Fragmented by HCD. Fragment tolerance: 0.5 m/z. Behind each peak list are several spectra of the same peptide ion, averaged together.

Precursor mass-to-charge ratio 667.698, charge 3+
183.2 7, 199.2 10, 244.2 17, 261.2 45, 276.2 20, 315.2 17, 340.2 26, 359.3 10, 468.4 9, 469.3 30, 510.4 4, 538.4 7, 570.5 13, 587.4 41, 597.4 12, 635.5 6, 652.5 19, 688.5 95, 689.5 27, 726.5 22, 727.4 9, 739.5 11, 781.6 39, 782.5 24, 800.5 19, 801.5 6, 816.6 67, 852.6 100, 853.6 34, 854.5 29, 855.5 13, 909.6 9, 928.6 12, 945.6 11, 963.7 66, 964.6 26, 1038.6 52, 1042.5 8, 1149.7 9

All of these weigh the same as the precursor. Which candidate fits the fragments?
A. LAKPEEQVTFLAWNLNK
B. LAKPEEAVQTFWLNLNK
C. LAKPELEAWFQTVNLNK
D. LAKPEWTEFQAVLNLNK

C fits best. Matches (b and y ions) = 2 for A, 3 for B, 11 for C and 2 for D.

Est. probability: 0.99
Assignments: b_8 at 852.6, y_6 at 688.5, y_7 at 816.6, y_8 at 963.7, b_9 at 1038.6, y_2 at 261.2, y_5 at 587.4, b_7 at 781.6, b_8 isotope at 853.6, y_6 isotope at 689.5, y_8 isotope at 964.6, b_7 isotope at 782.5, b_6 at 652.5, y_2-NH3 at 244.2, y_5-NH3 at 570.5, y_8-H2O at 945.6, y_9 at 1149.7, b_6-NH3 at 635.5